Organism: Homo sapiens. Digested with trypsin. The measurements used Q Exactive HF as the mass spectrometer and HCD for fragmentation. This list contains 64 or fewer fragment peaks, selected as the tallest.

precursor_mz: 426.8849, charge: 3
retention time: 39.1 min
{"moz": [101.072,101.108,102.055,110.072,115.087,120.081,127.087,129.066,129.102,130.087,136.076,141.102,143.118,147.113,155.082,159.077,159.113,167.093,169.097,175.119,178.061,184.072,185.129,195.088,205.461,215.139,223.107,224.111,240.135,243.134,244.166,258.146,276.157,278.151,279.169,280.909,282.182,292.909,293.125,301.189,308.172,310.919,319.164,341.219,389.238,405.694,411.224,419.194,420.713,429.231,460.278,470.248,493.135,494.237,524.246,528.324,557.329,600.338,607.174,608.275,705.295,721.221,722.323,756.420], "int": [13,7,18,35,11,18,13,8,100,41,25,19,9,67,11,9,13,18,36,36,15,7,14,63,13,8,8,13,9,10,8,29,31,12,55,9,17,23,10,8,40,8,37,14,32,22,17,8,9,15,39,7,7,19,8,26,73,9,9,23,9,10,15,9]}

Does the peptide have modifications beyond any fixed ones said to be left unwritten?
Yes, record carbamidomethylation on E4.

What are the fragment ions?
147.113: y1
276.157: y2
389.238: y3
460.278: y4
557.329: y5
279.169: y5 2+
195.088: b2
308.172: b3
494.237: b4
608.275: b5
722.323: b6
129.102: y1-H2O
130.087: y1-NH3
258.146: y2-H2O
705.295: b6-NH3
167.093: a2
141.102: internal PA-CO
169.097: internal PA
185.129: internal AL
215.139: internal LE-CO
243.134: internal LE
282.182: internal PAL
411.224: internal PALE
101.108: K immonium
102.055: E immonium
110.072: H immonium

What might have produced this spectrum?
GHLE(cam)NNPALEK
Certainty: 0.90

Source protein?
Putative ribosomal protein uL10-like (RPLP0P6, Q8NHW5), residues 67 to 77; it is shared, with other genes numbering 1.